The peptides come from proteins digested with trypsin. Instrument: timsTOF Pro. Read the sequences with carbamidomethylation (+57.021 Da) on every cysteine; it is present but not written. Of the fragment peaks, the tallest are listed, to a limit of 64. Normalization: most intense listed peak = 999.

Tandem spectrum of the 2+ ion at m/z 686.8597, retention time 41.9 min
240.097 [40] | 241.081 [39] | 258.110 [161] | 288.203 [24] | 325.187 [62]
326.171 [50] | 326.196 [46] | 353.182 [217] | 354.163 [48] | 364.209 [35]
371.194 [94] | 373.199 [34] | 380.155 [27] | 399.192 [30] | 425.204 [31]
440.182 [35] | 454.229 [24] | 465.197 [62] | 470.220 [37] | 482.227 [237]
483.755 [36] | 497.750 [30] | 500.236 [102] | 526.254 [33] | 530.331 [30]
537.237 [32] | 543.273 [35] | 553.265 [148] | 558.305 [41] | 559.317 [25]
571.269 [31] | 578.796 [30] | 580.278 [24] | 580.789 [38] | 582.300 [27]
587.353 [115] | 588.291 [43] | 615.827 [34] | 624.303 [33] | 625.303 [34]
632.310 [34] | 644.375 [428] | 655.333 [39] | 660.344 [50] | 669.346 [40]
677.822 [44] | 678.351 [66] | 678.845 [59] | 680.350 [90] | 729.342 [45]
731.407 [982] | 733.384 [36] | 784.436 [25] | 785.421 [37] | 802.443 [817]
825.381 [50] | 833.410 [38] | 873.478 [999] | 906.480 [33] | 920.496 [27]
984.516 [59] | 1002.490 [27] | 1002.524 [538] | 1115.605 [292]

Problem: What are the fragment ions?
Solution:
- 873.478: y9
- 731.407: y7
- 802.443: y8
- 1002.524: y10
- 644.375: y6
- 1115.605: y11
- 482.227: b4-H2O
- 353.182: b3-H2O
- 258.110: b2
- 553.265: b5-H2O
- 587.353: y5
- 500.236: b4
- 371.194: b3
- 678.351: precursor-NH3^2
- 984.516: y10-H2O
- 825.381: b9-H2O
- 354.163: b3-NH3
- 729.342: b7
- 558.305: y11^2
- 240.097: b2-H2O
- 241.081: b2-NH3
- 785.421: y8-NH3
- 624.303: b6-H2O
- 571.269: b5
- 530.331: y4
- 784.436: y8-H2O
- 288.203: y2

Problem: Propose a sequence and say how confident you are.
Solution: EQLEAASGGELLR, almost certain, 99%

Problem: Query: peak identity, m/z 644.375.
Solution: The peak at m/z 644.375 is assigned to y6, which represents the last 6 residues (GGELLR), charge 1+.

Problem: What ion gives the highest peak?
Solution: m/z 873.478 represents y9, namely the last 9 residues (AASGGELLR), charge 1+.

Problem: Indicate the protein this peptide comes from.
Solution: THO complex subunit 2 (EDS130_LOCUS8681, A0A813Y0Q6, Adineta ricciae), residues 1185 to 1197 (not unique: other genes encoding it, 7).